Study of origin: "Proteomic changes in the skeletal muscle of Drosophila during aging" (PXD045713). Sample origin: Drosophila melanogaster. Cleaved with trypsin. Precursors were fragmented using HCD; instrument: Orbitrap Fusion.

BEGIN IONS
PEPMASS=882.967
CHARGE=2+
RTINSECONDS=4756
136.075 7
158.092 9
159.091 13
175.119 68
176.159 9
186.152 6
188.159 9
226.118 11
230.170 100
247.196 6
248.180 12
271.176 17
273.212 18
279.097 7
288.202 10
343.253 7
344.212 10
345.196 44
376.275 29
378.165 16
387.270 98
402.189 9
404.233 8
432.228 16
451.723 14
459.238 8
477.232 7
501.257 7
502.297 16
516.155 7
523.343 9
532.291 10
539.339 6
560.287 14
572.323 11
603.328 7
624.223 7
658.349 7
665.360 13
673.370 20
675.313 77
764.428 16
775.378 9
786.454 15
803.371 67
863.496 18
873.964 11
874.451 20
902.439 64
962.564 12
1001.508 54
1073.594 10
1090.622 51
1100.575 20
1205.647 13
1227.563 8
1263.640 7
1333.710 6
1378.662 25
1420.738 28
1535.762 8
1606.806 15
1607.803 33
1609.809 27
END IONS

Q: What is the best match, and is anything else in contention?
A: (tmt)-DSQDQVVVYDVLR (firm, 99%)

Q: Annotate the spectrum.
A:
175.119	y1+
288.202	y2+
387.270	y3+
502.297	y4+
665.360	y5+
764.428	y6+
863.496	y7+
962.564	y8+
1090.622	y9+
1205.647	y10+
603.328	y10++
1333.710	y11+
1420.738	y12+
345.196	b1+
432.228	b2+
560.287	b3+
675.313	b4+
803.371	b5+
902.439	b6+
1001.508	b7+
1100.575	b8+
1263.640	b9+
1378.662	b10+
158.092	y1-NH3+
271.176	y2-NH3+
1073.594	y9-NH3+
658.349	y11-H2O++
404.233	a2+
532.291	a3+
775.378	a5+
873.964	prec-H2O++
874.451	prec-NH3++
279.097	int. YD
378.165	int. VYD
477.232	int. VVYD
136.075	immonium Y
230.170	intact tag

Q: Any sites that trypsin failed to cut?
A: None present.

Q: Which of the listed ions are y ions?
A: y1, y2, y3, y4, y5, y6, y7, y8, y9, y10, y11 and y12.

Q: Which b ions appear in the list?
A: b1, b2, b3, b4, b5, b6, b7, b8, b9 and b10.

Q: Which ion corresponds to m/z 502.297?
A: The peak at m/z 502.297 is assigned to y4+, which represents the last 4 residues (DVLR), charge 1+.